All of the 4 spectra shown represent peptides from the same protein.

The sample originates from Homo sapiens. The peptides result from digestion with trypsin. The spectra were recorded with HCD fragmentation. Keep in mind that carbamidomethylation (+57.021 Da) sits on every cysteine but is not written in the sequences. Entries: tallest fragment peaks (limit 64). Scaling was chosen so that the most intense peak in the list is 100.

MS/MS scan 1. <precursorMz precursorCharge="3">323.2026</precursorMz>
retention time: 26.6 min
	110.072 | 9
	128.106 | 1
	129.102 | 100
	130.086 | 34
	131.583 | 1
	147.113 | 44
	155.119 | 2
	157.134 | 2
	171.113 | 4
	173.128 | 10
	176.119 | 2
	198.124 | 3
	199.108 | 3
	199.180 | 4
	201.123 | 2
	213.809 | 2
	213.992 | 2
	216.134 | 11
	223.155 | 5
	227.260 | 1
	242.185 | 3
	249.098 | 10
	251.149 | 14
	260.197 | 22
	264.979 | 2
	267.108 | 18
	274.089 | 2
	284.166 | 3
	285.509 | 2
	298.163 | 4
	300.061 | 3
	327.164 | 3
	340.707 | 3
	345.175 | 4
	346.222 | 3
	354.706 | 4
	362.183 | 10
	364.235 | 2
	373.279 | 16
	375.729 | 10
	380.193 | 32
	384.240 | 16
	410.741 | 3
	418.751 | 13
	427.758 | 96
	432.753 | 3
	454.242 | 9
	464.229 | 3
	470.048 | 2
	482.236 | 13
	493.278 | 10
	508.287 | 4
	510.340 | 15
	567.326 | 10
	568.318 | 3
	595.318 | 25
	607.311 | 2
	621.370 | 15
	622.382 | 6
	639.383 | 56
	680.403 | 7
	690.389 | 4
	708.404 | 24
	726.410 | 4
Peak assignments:
* 147.11 = y1 +K
* 260.20 = y2 +L
* 373.28 = y3 +L
* 510.34 = y4 +H
* 639.38 = y5 +E
* 384.24 = y6++ +K
* 427.76 = y7++ +S
* 285.51 = y7+++
* 201.12 = b2 +LS
* 595.32 = b5 +KEH
* 298.16 = b5++
* 708.40 = b6 +L
* 354.71 = b6++
* 129.10 = y1-H2O
* 130.09 = y1-NH3
* 242.19 = y2-H2O
* 621.37 = y5-H2O
* 375.73 = y6-NH3++
* 418.75 = y7-H2O++
* 690.39 = b6-H2O
* 173.13 = a2
* 567.33 = a5
* 198.12 = int. SK-H2O
* 216.13 = int. SK
* 223.16 = int. HL-CO
* 249.10 = int. EH-H2O
* 251.15 = int. HL
* 267.11 = int. EH
* 327.16 = int. SKE-H2O
* 345.18 = int. SKE
* 362.18 = int. EHL-H2O
* 364.24 = int. HLL
* 380.19 = int. EHL
* 482.24 = int. SKEH
* 493.28 = int. EHLL
* 508.29 = int. KEHL
* 110.07 = imm(H)
Proposed peptide: LSKEHLLK
Certainty: very high

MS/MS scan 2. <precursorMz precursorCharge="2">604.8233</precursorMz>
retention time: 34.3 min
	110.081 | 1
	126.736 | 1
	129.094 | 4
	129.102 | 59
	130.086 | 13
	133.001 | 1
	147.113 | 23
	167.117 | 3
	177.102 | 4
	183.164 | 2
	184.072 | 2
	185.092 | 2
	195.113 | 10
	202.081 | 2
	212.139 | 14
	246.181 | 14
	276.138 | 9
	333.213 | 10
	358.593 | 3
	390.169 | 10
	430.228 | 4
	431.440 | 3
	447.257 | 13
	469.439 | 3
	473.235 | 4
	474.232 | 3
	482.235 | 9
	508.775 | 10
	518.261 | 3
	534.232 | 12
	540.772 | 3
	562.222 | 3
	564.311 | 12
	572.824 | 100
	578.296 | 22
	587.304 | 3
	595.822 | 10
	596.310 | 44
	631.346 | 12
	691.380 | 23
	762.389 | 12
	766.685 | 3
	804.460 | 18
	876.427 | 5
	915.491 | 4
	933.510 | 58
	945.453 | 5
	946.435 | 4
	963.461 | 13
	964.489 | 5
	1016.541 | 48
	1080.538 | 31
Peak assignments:
* 147.11 = y1 +K
* 246.18 = y2 +V
* 333.21 = y3 +S
* 447.26 = y4 +N
* 578.30 = y5 +M
* 691.38 = y6 +L
* 804.46 = y7 +L
* 933.51 = y8 +E
* 1080.54 = y9 +M(+15.99)
* 540.77 = y9++
* 276.14 = b2 +KM(+15.99)
* 518.26 = b4 +EL
* 631.35 = b5 +L
* 762.39 = b6 +M
* 876.43 = b7 +N
* 963.46 = b8 +S
* 482.24 = b8++
* 129.10 = y1-H2O
* 130.09 = y1-NH3
* 430.23 = y4-NH3
* 915.49 = y8-H2O
* 1016.54 = y9-CH4SO
* 508.78 = y9-CH4SO++
* 212.14 = b2-CH4SO
* 945.45 = b8-H2O
* 946.44 = b8-NH3
* 473.24 = b8-H2O++
* 572.82 = prec-CH4SO++
* 595.82 = prec-H2O++
* 596.31 = prec-NH3++
* 184.07 = int. NS-H2O
* 202.08 = int. NS
* 390.17 = int. M(+15.99)EL
Proposed peptide: KM(+15.99)ELLMNSVK
Certainty: very high

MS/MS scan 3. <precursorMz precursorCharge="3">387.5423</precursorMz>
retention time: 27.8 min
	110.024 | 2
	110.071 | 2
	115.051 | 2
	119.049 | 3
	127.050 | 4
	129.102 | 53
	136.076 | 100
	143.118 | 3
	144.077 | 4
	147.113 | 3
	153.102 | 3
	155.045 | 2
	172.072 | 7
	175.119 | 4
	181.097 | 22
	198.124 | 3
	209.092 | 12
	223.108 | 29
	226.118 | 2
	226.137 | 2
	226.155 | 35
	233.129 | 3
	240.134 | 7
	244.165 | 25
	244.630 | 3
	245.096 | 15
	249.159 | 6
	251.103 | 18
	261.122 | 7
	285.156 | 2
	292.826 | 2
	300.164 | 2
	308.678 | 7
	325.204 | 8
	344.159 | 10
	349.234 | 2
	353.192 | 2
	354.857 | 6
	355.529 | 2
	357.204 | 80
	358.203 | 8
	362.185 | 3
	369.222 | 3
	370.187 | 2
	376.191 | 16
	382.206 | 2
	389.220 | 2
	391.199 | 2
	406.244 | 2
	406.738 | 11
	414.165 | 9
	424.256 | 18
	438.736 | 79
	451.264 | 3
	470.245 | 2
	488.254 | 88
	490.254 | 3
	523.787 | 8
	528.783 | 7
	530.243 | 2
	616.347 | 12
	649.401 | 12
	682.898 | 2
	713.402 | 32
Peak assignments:
* 147.11 = y1 +K
* 244.17 = y2 +P
* 391.20 = y3 +M(+15.99)
* 488.25 = y4 +P
* 244.63 = y4++
* 616.35 = y5 +K
* 308.68 = y5++
* 713.40 = y6 +P
* 357.20 = y6++
* 438.74 = y7++ +Y
* 292.83 = y7+++
* 523.79 = y9++ +GL
* 172.07 = b2 +NG
* 285.16 = b3 +L
* 129.10 = y1-H2O
* 226.16 = y2-H2O
* 424.26 = y4-CH4SO
* 470.25 = y4-H2O
* 300.16 = y5-NH3++
* 649.40 = y6-CH4SO
* 325.20 = y6-CH4SO++
* 406.74 = y7-CH4SO++
* 155.05 = b2-NH3
* 144.08 = a2
* 233.13 = int. YP-CO
* 245.10 = int. PM(+15.99)
* 261.12 = int. YP
* 389.22 = int. YPK
* 136.08 = imm(Y)
Proposed peptide: NGLYPKPM(+15.99)PK
Certainty: very high

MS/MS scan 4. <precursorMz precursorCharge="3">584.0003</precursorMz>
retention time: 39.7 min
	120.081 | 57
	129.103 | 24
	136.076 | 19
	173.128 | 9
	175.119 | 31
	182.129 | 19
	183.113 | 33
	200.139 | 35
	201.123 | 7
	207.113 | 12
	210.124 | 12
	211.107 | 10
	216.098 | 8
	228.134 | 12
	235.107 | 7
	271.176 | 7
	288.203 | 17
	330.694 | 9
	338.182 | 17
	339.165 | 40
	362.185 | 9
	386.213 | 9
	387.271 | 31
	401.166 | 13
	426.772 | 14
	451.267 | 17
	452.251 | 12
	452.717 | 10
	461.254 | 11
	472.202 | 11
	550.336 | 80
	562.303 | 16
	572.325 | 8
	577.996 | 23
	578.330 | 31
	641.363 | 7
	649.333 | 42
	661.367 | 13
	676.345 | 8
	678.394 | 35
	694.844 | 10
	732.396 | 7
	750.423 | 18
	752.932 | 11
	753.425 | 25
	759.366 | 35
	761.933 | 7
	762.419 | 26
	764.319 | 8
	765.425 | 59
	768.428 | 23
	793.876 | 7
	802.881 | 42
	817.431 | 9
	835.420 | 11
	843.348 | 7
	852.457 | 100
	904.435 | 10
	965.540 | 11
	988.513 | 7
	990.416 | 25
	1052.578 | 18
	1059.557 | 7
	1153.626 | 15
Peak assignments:
* 175.12 = y1 +R
* 288.20 = y2 +I
* 387.27 = y3 +V
* 550.34 = y4 +Y
* 678.39 = y5 +Q
* 765.43 = y6 +S
* 852.46 = y7 +S
* 965.54 = y8 +I
* 1052.58 = y9 +S
* 1153.63 = y10 +T
* 641.36 = y11++ +K
* 761.93 = y13++ +QL
* 228.13 = b2 +QV
* 271.18 = y2-NH3
* 661.37 = y5-NH3
* 752.93 = y13-H2O++
* 753.43 = y13-NH3++
* 210.12 = b2-H2O
* 211.11 = b2-NH3
* 338.18 = b3-H2O
* 339.17 = b3-NH3
* 451.27 = b4-H2O
* 452.25 = b4-NH3
* 768.43 = b7-NH3
* 200.14 = a2
* 578.00 = prec-H2O+++
* 578.33 = prec-NH3+++
* 173.13 = int. SI-CO
* 183.11 = int. SI-H2O
* 201.12 = int. SI
* 216.10 = int. SQ
* 136.08 = imm(Y)
Proposed peptide: QVQLKTSISSQYVIR
Certainty: very high

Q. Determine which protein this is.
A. tRNA-uridine aminocarboxypropyltransferase 2 (DTWD2, Q8NBA8).

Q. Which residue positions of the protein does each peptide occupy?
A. QVQLKTSISSQYVIR (199-213), LSKEHLLK (264-271), NGLYPKPMPK (272-281), KMELLMNSVK (288-297).

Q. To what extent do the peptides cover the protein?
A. 43 of 298 residues (14%).